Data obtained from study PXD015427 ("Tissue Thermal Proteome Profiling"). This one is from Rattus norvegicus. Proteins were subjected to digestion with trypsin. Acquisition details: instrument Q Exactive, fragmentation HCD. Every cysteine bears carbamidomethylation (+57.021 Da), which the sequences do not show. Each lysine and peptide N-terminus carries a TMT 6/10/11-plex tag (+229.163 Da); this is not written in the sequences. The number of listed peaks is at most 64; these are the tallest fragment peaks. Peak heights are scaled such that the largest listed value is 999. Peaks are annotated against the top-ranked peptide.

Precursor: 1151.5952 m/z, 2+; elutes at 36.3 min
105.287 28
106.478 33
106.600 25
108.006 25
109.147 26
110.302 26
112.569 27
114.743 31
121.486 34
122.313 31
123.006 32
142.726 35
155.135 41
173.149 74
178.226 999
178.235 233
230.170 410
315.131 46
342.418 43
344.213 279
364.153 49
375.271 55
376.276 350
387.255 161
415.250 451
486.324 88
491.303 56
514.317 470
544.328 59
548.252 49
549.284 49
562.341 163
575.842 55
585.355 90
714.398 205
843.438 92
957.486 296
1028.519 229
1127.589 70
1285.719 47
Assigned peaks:
376.276: y1 +K
491.303: y2 +D
562.341: y3 +A
344.213: b1 +N
415.250: b2 +A
514.317: b3 +V
585.355: b4 +A
714.398: b5 +E
843.438: b6 +E
957.486: b7 +N
1028.519: b8 +A
1127.589: b9 +V
544.328: y3-H2O
387.255: a2
486.324: a3
315.131: internal-ENA
230.170: cleaved tag
First choice: NAVAEENAVAEENAVADK 99%
Modifications: only the fixed ones
Elemental formula: C91[13C]8H162N24[15N]2O36
Bond coverage: 12 of 17
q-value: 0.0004
Taxon: Rattus norvegicus
Measured neutral mass: 2301.176 Da